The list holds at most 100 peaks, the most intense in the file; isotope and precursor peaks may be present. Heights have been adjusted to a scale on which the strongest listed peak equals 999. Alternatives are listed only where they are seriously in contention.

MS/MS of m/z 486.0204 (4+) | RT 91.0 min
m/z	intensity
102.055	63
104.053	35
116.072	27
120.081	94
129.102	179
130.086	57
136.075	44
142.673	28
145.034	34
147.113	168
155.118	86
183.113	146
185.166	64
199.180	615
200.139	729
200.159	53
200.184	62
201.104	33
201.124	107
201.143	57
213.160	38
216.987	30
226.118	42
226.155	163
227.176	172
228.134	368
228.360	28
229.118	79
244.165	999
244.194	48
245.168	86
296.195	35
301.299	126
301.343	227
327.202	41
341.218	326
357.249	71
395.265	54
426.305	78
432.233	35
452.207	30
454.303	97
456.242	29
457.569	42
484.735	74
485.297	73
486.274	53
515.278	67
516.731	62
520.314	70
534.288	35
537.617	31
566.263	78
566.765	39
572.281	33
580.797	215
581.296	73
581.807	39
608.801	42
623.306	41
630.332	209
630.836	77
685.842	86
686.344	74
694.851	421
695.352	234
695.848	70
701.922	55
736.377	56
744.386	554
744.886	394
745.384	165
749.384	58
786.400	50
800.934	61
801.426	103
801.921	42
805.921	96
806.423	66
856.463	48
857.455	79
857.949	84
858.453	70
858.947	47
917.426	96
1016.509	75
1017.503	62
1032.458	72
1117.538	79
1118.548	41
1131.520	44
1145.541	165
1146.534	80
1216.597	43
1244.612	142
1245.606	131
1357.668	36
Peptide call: IINIVEVMSRHEYLPK
P(correct): 99%
Lower-ranked matches: none in contention
Formula: C88H145N23O24S
Precursor mass error: -1.5 ppm
Matched intensity: 67%
Bonds covered: 11 of 15
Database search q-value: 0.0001
Protein match: Autophagy-related protein 101 (Atg101, Q9D8Z6)
Taxon: Mus musculus
Residues the ladder does not order: S9-E12
Ion assignments:
244.165,y(2)
200.139,int. IN-CO
199.180,a(2)
744.386,y(12)²⁺
694.851,y(11)²⁺
744.886,y(12)²⁺ M+1
228.134,int. IN
341.218,b(3)
695.352,y(11)²⁺ M+1
580.797,y(9)²⁺
630.332,y(10)²⁺
129.102,y(1)-H2O
227.176,b(2)
147.113,y(1)
745.384,y(12)²⁺ M+2
226.155,y(2)-H2O
201.124,int. VE-CO
454.303,b(4)
685.842,y(11)-H2O²⁺
245.168,y(2) M+1
229.118,int. VE
426.305,a(4)
630.836,y(10)²⁺ M+1
686.344,y(11)-H2O²⁺ M+1
581.296,y(9)²⁺ M+1
357.249,y(3)
520.314,y(4)
695.848,y(11)²⁺ M+2
515.278,y(8)²⁺
185.166,int. IV-CO
102.055,imm E
200.184,a(2) M+1
800.934,y(13)²⁺
130.086,y(1)-NH3
136.075,imm Y
327.202,int. NIV
213.160,int. IV
104.053,imm M
534.288,y(13)³⁺
572.281,y(9)-NH3²⁺
456.242,int. NIVE

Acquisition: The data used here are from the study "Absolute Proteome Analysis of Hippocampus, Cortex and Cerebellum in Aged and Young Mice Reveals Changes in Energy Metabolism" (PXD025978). Sample species: Mus musculus. Protein digestion was performed with trypsin. Which instrument and fragmentation? Q Exactive HF and HCD.